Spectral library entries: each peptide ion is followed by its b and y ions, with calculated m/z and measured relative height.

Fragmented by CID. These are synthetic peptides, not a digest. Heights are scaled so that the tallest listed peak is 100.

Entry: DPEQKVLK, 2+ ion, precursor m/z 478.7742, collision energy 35
1) [147.11,1] y1
2) [260.20,2] y2
3) [342.13,2] b3
4) [359.27,2] y3
5) [372.73,2] y6 2+
6) [421.26,100] y7 2+
7) [470.19,25] b4
8) [487.36,1] y4
9) [598.28,2] b5
10) [615.42,3] y5
11) [697.35,3] b6
12) [744.46,2] y6
13) [810.44,4] b7

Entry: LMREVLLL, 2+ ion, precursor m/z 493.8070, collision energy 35
1) [245.19,26] y2
2) [358.27,6] y3
3) [371.72,14] b6 2+
4) [401.23,8] b3
5) [428.26,100] b7 2+
6) [437.26,6] y7 2+
7) [530.28,2] b4
8) [629.34,16] b5
9) [742.48,82] y6
10) [855.51,58] b7
11) [873.52,1] y7

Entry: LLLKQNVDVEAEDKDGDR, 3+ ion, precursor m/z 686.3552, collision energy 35
1) [227.18,19] b2
2) [295.65,12] y5 2+
3) [340.26,12] b3
4) [347.17,22] y3
5) [353.16,12] y6 2+
6) [417.68,3] y7 2+
7) [453.20,34] y8 2+
8) [462.19,16] y4
9) [468.35,6] b4
10) [512.31,6] b9 2+
11) [517.72,12] y9 2+
12) [567.26,41] y10 2+
13) [576.83,16] b10 2+
14) [590.29,16] y5
15) [596.41,9] b5
16) [624.77,53] y11 2+
17) [674.30,81] y12 2+
18) [705.32,16] y6
19) [710.46,6] b6
20) [731.33,6] y13 2+
21) [734.39,9] b13 2+
22) [795.36,16] y14 2+
23) [798.44,12] b14 2+
24) [809.52,16] b7
25) [834.36,19] y7
26) [855.95,25] b15 2+
27) [859.40,100] y15 2+
28) [884.46,6] b16 2+
29) [905.40,19] y8
30) [915.95,97] y16 2+
31) [924.55,16] b8
32) [941.97,25] b17 2+
33) [972.49,25] y17 2+
34) [1023.62,3] b9
35) [1034.44,6] y9
36) [1133.51,12] y10
37) [1152.66,6] b10

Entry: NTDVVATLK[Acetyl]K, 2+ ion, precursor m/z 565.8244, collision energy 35
1) [216.10,23] b2
2) [317.22,15] y2
3) [331.12,18] b3
4) [430.30,63] y3
5) [458.28,1] y8 2+
6) [508.80,6] y9 2+
7) [529.26,43] b5
8) [531.35,46] y4
9) [600.30,21] b6
10) [602.39,71] y5
11) [701.46,100] y6
12) [800.52,24] y7
13) [814.43,6] b8
14) [915.55,55] y8
15) [984.54,29] b9

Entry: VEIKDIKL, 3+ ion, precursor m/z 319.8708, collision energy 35
1) [132.10,2] y1
2) [229.12,22] b2
3) [235.65,2] b4 2+
4) [244.66,3] y4 2+
5) [260.20,5] y2
6) [293.17,4] b5 2+
7) [308.71,3] y5 2+
8) [342.20,1] b3
9) [365.25,100] y6 2+
10) [373.28,11] y3
11) [429.77,64] y7 2+
12) [488.31,6] y4
13) [585.32,2] b5
14) [616.40,2] y5